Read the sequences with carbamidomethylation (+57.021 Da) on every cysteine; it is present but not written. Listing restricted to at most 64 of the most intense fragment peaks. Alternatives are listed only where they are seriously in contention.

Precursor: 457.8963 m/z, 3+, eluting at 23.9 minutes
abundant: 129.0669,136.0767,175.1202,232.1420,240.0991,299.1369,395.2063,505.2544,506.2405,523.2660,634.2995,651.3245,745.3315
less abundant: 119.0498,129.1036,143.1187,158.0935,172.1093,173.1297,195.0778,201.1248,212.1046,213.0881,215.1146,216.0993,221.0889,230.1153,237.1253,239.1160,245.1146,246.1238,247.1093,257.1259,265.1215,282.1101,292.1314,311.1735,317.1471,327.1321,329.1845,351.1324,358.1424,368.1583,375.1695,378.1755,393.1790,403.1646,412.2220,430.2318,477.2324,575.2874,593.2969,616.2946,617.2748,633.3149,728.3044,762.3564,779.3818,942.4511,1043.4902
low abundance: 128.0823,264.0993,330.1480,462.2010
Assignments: 175.1202 y1 | 232.1420 y2 | 395.2063 y3 | 523.2660 y4 | 651.3245 y5 | 779.3818 y6 | 942.4511 y7 | 1043.4902 y8 | 201.1248 b2 | 329.1845 b3 | 430.2318 b4 | 593.2969 b5 | 158.0935 y1-NH3 | 215.1146 y2-NH3 | 378.1755 y3-NH3 | 505.2544 y4-H2O | 506.2405 y4-NH3 | 634.2995 y5-NH3 | 762.3564 y6-NH3 | 311.1735 b3-H2O | 412.2220 b4-H2O | 575.2874 b5-H2O | 173.1297 a2 | 212.1046 internal QT-H2O | 216.0993 internal SQ | 230.1153 internal QT | 237.1253 internal TY-CO | 247.1093 internal TY-H2O | 257.1259 internal QQ | 265.1215 internal TY | 292.1314 internal YQ | 299.1369 internal SQT-H2O | 317.1471 internal SQT | 375.1695 internal QTY-H2O | 393.1790 internal QTY | 136.0767 Imm-Y
ID: ISQTYQQQYGR
Confidence in the match: high, 99%
Modified residues: none | Theoretical neutral mass: 1370.6579 Da | Precursor mass error: +6.7 ppm | Matched intensity: 75% | Taxon: Homo sapiens | Measured neutral mass: 1370.667 Da | Residues the ladder does not order: I1-S2

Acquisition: organism=Homo sapiens. Proteins were proteolysed with trypsin. Tandem mass spectra were obtained by HCD.